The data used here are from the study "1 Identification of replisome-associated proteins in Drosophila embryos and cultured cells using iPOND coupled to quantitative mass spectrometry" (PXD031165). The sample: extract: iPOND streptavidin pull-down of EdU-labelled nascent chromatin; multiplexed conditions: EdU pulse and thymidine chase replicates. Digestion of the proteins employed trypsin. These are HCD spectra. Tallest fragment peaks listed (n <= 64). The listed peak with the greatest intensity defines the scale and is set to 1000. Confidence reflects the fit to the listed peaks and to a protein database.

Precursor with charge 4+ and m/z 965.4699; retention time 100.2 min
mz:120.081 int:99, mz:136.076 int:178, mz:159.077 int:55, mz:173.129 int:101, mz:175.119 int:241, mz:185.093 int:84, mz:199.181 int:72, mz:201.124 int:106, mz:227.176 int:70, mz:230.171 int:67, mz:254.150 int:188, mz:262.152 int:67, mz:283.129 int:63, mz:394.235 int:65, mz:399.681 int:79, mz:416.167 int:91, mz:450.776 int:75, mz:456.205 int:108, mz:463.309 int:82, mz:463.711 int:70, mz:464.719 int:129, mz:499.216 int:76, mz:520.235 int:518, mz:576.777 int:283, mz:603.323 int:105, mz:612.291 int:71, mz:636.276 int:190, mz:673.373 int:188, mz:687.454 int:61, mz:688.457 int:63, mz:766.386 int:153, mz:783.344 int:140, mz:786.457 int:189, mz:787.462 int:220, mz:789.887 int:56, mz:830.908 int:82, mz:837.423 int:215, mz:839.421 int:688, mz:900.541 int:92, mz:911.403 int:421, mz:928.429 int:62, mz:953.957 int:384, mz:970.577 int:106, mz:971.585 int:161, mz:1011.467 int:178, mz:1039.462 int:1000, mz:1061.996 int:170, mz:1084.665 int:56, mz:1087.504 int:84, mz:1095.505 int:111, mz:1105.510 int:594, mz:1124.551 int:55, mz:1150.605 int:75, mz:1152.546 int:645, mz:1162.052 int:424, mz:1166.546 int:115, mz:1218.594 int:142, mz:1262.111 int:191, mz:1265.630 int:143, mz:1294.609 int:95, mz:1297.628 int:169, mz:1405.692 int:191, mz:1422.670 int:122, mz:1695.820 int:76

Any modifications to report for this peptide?
Yes. To report: acetylation on the N-terminus.

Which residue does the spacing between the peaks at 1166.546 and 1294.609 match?
Measured gap 128.063 versus residue mass 128.059: a match to glutamine (Q).

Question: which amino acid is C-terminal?
Arginine (R).

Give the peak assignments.
y1 175.119, y2 262.152, y5 603.323, y6 766.386, y7 837.423, y9 1095.505, y10 1166.546, y11 1294.609, y12 1422.670, y13²⁺ 789.887, y14²⁺ 839.421, y16²⁺ 953.957, y17²⁺ 1011.467, y18²⁺ 1061.996, y19²⁺ 1105.510, y20²⁺ 1162.052, y21²⁺ 1218.594, y22²⁺ 1262.111, y23²⁺ 1297.628, b2 185.093, b5 499.216, b6 636.276, b7 783.344, b8 911.403, b8²⁺ 456.205, b9 1039.462, b9²⁺ 520.235, b10 1152.546, b10²⁺ 576.777, b11 1265.630, y14-NH3²⁺ 830.908, b13-H2O 1405.692, a10 1124.551, int AS 159.077, int SL-CO 173.129, int LL-CO 199.181, int SL 201.124, int LL 227.176, Imm-F 120.081, Imm-Y 136.076

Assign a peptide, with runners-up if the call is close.
(+42.01)-AADQAHFQQLLASLLSTDNDVRQQAEEAYNNLSR, 99%

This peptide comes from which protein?
FI07923p (Karybeta3, Q9VN44), residues 2 to 35.

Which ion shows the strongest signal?
m/z 1039.462 represents b9, namely the first 9 residues (AADQAHFQQ), charge 1+.

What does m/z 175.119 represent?
m/z 175.119 is identified as y1, representing the last residue (R), charge 1+.

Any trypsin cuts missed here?
1 (after R22).